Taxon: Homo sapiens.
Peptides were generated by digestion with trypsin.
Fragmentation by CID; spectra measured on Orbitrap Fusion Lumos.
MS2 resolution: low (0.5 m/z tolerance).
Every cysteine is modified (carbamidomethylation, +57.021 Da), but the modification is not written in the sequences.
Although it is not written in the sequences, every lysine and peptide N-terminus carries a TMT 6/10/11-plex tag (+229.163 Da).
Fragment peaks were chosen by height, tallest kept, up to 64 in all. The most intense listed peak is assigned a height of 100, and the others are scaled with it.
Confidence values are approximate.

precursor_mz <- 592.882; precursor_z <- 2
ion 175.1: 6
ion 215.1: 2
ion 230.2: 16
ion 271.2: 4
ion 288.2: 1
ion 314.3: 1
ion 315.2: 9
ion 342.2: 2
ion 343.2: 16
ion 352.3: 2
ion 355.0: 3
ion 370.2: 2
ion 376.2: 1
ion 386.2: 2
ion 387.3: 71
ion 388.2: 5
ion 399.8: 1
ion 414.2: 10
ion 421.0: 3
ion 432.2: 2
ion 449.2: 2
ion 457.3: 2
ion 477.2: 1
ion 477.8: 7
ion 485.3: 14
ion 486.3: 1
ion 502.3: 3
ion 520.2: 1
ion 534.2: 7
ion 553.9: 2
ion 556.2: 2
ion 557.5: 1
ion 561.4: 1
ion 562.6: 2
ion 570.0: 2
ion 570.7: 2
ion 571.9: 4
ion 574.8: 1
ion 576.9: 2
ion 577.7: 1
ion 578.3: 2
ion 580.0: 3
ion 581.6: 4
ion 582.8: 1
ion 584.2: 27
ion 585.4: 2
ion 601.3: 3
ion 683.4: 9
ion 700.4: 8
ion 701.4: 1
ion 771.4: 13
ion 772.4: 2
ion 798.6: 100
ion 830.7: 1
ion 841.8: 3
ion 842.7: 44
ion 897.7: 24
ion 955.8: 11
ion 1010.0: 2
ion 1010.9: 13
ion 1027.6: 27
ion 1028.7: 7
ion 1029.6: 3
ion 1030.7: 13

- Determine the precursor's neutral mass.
  The neutral mass is 1183.749 Da, from (m/z − 1.00728) × 2.

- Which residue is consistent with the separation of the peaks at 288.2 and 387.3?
  The separation is 99.1, consistent with valine (V) at residue mass 99.1.

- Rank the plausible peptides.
  * IAAVVDVIR 99%

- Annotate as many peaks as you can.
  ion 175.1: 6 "y1"
ion 215.1: 2 "?"
ion 230.2: 16 "?"
ion 271.2: 4 "y2-NH3"
ion 288.2: 1 "y2"
ion 314.3: 1 "?"
ion 315.2: 9 "a1"
ion 342.2: 2 "?"
ion 343.2: 16 "b1"
ion 352.3: 2 "?"
ion 355.0: 3 "?"
ion 370.2: 2 "y3-NH3"
ion 376.2: 1 "?"
ion 386.2: 2 "?"
ion 387.3: 71 "y3"
ion 388.2: 5 "y3 iso1"
ion 399.8: 1 "?"
ion 414.2: 10 "b2"
ion 421.0: 3 "?"
ion 432.2: 2 "?"
ion 449.2: 2 "?"
ion 457.3: 2 "?"
ion 477.2: 1 "?"
ion 477.8: 7 "?"
ion 485.3: 14 "b3"
ion 486.3: 1 "b3 iso1"
ion 502.3: 3 "y4"
ion 520.2: 1 "?"
ion 534.2: 7 "?"
ion 553.9: 2 "?"
ion 556.2: 2 "?"
ion 557.5: 1 "?"
ion 561.4: 1 "?"
ion 562.6: 2 "?"
ion 570.0: 2 "?"
ion 570.7: 2 "?"
ion 571.9: 4 "?"
ion 574.8: 1 "?"
ion 576.9: 2 "?"
ion 577.7: 1 "?"
ion 578.3: 2 "?"
ion 580.0: 3 "?"
ion 581.6: 4 "?"
ion 582.8: 1 "?"
ion 584.2: 27 "prec-H2O^2"
ion 585.4: 2 "?"
ion 601.3: 3 "y5"
ion 683.4: 9 "b5"
ion 700.4: 8 "y6"
ion 701.4: 1 "y6 iso1"
ion 771.4: 13 "y7"
ion 772.4: 2 "y7 iso1"
ion 798.6: 100 "b6"
ion 830.7: 1 "?"
ion 841.8: 3 "?"
ion 842.7: 44 "y8"
ion 897.7: 24 "b7"
ion 955.8: 11 "?"
ion 1010.0: 2 "?"
ion 1010.9: 13 "?"
ion 1027.6: 27 "?"
ion 1028.7: 7 "?"
ion 1029.6: 3 "?"
ion 1030.7: 13 "?"

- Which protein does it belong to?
  Prolactin-inducible protein (PIP, P12273), residues 110 to 118.